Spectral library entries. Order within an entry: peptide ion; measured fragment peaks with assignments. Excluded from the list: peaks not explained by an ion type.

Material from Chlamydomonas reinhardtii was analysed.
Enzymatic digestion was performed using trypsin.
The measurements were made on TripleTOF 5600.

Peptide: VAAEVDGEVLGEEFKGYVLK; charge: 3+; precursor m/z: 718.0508
(143.115 m/z, 100) "a2"
(147.115 m/z, 14) "y1"
(171.111 m/z, 56) "b2"
(260.198 m/z, 42) "y2"
(300.154 m/z, 56) "internal-AEV"
(302.098 m/z, 28) "internal-DGE"
(359.263 m/z, 28) "y3"
(371.189 m/z, 42) "b4"
(401.166 m/z, 56) "internal-EVDG"
(579.350 m/z, 28) "y5"
(585.305 m/z, 28) "y10++"
(841.939 m/z, 28) "y15++"
(891.469 m/z, 86) "y16++"
(991.507 m/z, 56) "y18++"
(1169.618 m/z, 71) "y10"
(1282.704 m/z, 28) "y11"
(1381.796 m/z, 28) "y12"
How sure: 99%

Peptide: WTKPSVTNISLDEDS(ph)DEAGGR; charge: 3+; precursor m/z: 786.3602
(215.116 m/z, 6) "y2-NH3"
(232.137 m/z, 15) "y2"
(245.075 m/z, 12) "internal-DE"
(266.148 m/z, 13) "internal-PSV-H2O"
(284.160 m/z, 26) "internal-PSV"
(288.132 m/z, 20) "b2"
(289.161 m/z, 46) "y3"
(329.181 m/z, 5) "internal-TNI"
(360.106 m/z, 4) "internal-DED"
(360.198 m/z, 95) "y4"
(399.201 m/z, 12) "b3-NH3"
(416.225 m/z, 10) "b3"
(448.735 m/z, 5) "b8-H2O++"
(449.231 m/z, 16) "b8-NH3++"
(457.736 m/z, 6) "b8++"
(471.235 m/z, 9) "y5-H2O"
(489.250 m/z, 62) "y5"
(604.270 m/z, 50) "y6"
(612.333 m/z, 12) "internal-PSVTNI"
(673.292 m/z, 89) "y7-H3PO4"
(681.372 m/z, 11) "b6-H2O"
(699.381 m/z, 22) "b6"
(771.268 m/z, 32) "y7"
(782.433 m/z, 15) "b7-H2O"
(788.314 m/z, 52) "y8-H3PO4"
(800.433 m/z, 15) "b7"
(886.293 m/z, 41) "y8"
(896.462 m/z, 5) "b8-H2O"
(897.449 m/z, 15) "b8-NH3"
(917.368 m/z, 69) "y9-H3PO4"
(997.340 m/z, 40) "y9-H2O"
(1015.354 m/z, 16) "y9"
(1027.577 m/z, 24) "b9"
(1032.379 m/z, 67) "y10-H3PO4"
(1096.593 m/z, 7) "b10-H2O"
(1114.608 m/z, 7) "b10"
(1130.376 m/z, 100) "y10"
(1145.483 m/z, 78) "y11-H3PO4"
(1232.508 m/z, 66) "y12-H3PO4"
(1243.461 m/z, 26) "y11"
(1330.488 m/z, 55) "y12"
How sure: 99%

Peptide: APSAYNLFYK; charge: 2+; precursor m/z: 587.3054
(141.103 m/z, 50) "a2"
(256.130 m/z, 50) "b3"
(310.176 m/z, 50) "y2"
(551.783 m/z, 100) "y9++"
(684.366 m/z, 50) "y5"
(847.443 m/z, 100) "y6"
(918.485 m/z, 50) "y7"
(1005.508 m/z, 50) "y8"
How sure: 99%